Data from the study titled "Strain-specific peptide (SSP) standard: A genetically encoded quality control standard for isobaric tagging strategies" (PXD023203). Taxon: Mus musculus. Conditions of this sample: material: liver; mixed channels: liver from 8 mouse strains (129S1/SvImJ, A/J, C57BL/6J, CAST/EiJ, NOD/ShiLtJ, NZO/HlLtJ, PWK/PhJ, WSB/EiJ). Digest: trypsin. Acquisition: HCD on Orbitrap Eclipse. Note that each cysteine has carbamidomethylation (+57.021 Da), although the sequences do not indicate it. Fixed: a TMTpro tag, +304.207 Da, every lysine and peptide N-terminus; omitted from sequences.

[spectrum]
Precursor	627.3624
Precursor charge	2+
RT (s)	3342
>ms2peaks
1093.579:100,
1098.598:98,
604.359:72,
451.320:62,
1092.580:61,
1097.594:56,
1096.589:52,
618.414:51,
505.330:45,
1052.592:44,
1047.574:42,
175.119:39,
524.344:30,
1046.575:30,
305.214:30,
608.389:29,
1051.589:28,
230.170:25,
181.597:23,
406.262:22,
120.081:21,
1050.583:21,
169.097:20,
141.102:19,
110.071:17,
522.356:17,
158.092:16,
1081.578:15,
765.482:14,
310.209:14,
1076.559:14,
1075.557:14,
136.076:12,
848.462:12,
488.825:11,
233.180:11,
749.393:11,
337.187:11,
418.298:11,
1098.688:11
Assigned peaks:
* 175.119 = y1
* 749.393 = y6
* 848.462 = y7
* 406.262 = b1
* 505.330 = b2
* 618.414 = b3
* 765.482 = b4
* 158.092 = y1-NH3
* 120.081 = immonium F
* 305.214 = cleaved tag
Assignment: TVIFT[+27.9949]QGR
Confidence in the match: 85%
Chemical formula: C50[13C]7H93N13[15N]2O16 | Bond coverage: 5 of 7 | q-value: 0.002 | From protein: Adenosine kinase (Adk, P55264) | Neutral mass: 1252.710 Da | Order not fixed by the main ion series: T5-G7